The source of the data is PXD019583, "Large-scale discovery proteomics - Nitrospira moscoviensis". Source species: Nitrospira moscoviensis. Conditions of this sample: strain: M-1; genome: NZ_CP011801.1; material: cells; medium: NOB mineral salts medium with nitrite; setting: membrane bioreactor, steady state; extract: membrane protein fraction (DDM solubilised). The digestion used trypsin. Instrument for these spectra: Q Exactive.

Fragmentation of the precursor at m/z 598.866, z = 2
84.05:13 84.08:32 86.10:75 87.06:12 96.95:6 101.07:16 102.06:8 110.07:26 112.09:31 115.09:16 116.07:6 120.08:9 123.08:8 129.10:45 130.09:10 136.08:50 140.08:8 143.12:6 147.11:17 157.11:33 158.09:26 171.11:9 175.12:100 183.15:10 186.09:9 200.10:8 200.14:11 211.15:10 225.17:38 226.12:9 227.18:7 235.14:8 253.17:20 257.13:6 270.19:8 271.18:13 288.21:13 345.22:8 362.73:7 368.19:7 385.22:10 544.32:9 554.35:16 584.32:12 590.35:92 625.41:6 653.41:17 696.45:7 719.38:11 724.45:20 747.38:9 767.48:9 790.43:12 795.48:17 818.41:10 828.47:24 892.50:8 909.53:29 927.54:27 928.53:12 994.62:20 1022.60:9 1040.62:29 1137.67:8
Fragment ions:
175.12: y1
590.35: prec-NH3^2
86.10: imm. L/I
157.11: y1-H2O
112.09: imm. R-NH3
1040.62: y10
909.53: b9
927.54: y9
158.09: y1-NH3
828.47: y8
253.17: b2-NH3
724.45: b7
795.48: b8
653.41: b6
554.35: b5
101.07: imm. Q
84.05: imm. Q-NH3
271.18: y2-NH3
288.21: y2
87.06: imm. N
385.22: y3-NH3
171.11: VA internal
544.32: y5
186.09: GQ internal
270.19: b2
892.50: b9-NH3
362.73: b7^2
696.45: a7
143.12: VA-CO internal
257.13: AAN internal
625.41: a6
Hits:
1. RLVGQVAANLR [near certain, 99%]
Molecular formula: C51H93N19O14
Monoisotopic mass: 1195.7149 Da
Cleavages seen: 9 of 10
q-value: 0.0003
Taxon: Nitrospira moscoviensis
Neutral mass: 1195.717 Da